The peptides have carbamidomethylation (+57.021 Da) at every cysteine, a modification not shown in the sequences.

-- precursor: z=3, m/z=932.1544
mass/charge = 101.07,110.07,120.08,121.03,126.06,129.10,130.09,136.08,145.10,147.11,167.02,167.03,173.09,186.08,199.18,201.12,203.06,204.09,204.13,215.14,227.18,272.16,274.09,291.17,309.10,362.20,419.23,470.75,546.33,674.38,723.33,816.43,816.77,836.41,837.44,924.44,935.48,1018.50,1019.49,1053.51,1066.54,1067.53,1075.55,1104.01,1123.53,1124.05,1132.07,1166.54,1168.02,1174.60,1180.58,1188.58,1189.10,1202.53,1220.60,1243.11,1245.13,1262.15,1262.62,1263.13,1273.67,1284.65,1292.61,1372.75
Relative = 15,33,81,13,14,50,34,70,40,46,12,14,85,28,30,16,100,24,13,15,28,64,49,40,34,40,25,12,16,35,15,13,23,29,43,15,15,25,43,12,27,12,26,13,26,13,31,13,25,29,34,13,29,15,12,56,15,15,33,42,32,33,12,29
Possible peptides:
1. TAVFINISRGDVVNQDDLYQALASGK, very strong, 99%
PTMs: none
Chemical formula: C122H196N34O41
Precursor mass error: +4.2 ppm
Explained intensity: 48%
Backbone bonds with an ion: 15 of 25
Protein match: Glyoxylate reductase/hydroxypyruvate reductase (GRHPR, Q9UBQ7)
Residues: 237-262
Organism: Homo sapiens
Precursor neutral mass: 2793.441 Da
Peaks accounted for: 101.07 imm Q | 120.08 imm F | 129.10 y1-H2O | 130.09 y1-NH3 | 136.08 imm Y | 145.10 a2 | 147.11 y1 | 173.09 b2 | 201.12 int(IS) | 204.13 y2 | 272.16 b3 | 291.17 y3 | 362.20 y4 | 419.23 b4 | 546.33 y6 | 674.38 y7 | 837.44 y8 | 1018.50 y19^2 | 1066.54 y20-NH3^2 | 1132.07 y21^2 | 1180.58 y11 | 1262.15 y23^2 | 1273.67 b12 | 1372.75 b13

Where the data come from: Material from Homo sapiens was analysed. Sample conditions: method: Q Exactive, LC-MS/MS. The spectra were recorded with HCD fragmentation.